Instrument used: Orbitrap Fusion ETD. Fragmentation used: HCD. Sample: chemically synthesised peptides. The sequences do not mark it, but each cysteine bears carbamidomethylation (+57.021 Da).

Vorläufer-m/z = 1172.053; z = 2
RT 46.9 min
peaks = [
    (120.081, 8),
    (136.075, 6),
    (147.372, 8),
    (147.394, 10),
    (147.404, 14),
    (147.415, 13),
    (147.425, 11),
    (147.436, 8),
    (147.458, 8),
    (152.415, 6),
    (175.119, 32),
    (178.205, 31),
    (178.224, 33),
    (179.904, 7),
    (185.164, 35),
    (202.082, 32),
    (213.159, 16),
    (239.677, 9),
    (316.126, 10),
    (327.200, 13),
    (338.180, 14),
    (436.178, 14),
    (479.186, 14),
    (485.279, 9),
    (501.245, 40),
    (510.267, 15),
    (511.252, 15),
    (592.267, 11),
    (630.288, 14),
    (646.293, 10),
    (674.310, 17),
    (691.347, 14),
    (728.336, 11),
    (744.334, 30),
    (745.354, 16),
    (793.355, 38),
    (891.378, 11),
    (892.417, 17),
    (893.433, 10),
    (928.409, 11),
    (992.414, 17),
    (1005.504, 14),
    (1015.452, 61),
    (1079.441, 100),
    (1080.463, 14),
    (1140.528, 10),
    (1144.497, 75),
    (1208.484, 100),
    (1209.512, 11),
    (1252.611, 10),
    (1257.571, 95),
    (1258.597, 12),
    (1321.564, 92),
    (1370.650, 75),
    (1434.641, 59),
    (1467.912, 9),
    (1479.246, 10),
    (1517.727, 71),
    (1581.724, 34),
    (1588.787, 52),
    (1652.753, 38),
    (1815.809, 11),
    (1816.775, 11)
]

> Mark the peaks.
  120.081 F immonium
  136.075 Y immonium
  175.119 y1
  185.164 a2
  202.082 int NS
  213.159 b2
  316.126 int NSN
  327.200 b3
  338.180 y2
  436.178 int SNYA
  479.186 int NSNY
  501.245 y3
  510.267 b5-H2O
  511.252 b5-NH3
  630.288 y4
  674.310 b6-NH3
  691.347 b6
  744.334 y5
  745.354 b7-NH3
  891.378 y6
  892.417 b8-NH3
  893.433 b8-NH3 M+1
  928.409 y7-CH4SO
  992.414 y7
  1005.504 b9-NH3
  1015.452 y8-CH4SO
  1079.441 y8
  1080.463 y8 M+1
  1144.497 y9-CH4SO
  1208.484 y9
  1257.571 y10-CH4SO
  1321.564 y10
  1370.650 y11-CH4SO
  1434.641 y11
  1517.727 y12-CH4SO
  1581.724 y12
  1652.753 y13
  1815.809 y14

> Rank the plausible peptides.
1) VLNSNYAFLLESTM[Oxidation]NEYYR - confident

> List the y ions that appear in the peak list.
y1, y2, y3, y4, y5, y6, y7, y8, y9, y10, y11, y12, y13 and y14.

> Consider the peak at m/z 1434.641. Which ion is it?
Assignment for m/z 1434.641: y11, i.e. the last 11 residues (LLESTMNEYYR), charge 1+.